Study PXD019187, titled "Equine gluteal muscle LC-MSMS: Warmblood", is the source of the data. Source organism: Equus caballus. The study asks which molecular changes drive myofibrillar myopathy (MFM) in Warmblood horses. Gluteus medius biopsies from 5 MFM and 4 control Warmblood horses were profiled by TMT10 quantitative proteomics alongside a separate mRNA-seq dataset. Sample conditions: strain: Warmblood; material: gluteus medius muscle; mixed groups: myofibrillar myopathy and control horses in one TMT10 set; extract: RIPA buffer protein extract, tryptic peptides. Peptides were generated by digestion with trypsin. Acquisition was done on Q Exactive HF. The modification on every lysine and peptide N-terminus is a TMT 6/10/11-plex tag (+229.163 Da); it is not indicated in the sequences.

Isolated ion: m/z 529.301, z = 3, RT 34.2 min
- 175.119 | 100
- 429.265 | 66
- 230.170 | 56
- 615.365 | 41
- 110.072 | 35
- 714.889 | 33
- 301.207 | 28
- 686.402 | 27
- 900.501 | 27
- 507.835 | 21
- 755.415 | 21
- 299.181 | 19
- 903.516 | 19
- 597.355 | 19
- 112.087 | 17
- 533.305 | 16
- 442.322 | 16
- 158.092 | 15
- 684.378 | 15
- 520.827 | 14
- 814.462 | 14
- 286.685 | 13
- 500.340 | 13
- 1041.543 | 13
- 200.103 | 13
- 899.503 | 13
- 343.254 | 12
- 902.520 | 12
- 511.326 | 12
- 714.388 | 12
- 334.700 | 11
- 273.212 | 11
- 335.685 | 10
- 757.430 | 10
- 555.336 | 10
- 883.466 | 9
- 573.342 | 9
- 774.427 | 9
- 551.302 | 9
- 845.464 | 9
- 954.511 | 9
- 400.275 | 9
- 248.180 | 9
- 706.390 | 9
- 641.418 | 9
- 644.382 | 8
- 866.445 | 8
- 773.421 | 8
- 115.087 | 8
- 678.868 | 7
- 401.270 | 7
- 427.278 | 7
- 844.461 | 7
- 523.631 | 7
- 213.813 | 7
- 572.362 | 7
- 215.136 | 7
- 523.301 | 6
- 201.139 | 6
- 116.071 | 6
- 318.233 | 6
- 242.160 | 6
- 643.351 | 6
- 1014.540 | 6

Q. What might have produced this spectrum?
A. AQVSAQAEQLRR
Posterior probability: 0.99
Competing matches: none

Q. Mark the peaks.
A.
- 112.087: imm(R-NH3)
- 158.092: y(1)-NH3
- 175.119: y(1)
- 200.103: internal AQ
- 230.170: whole tag
- 273.212: a(1)
- 286.685: y(4)^2
- 301.207: b(1)
- 401.270: a(2)
- 427.278: y(3)-NH3
- 429.265: b(2)
- 500.340: a(3)
- 523.301: parent-H2O^3
- 523.631: parent-NH3^3
- 555.336: y(4)-NH3
- 572.362: y(4)
- 597.355: b(4)-H2O
- 615.365: b(4)
- 643.351: y(11)^2
- 684.378: y(5)-NH3
- 686.402: b(5)
- 706.390: b(11)^2
- 755.415: y(6)-NH3
- 814.462: b(6)
- 883.466: y(7)-NH3
- 900.501: y(7)
- 954.511: y(8)-NH3
- 1014.540: b(8)
- 1041.543: y(9)-NH3
Probable co-eluting peptide: TIEAEAAHGTVTR (3+), giving y(5) 533.305, b(3) 573.342, b(4) 644.382, b(5) 773.421, b(6) 844.461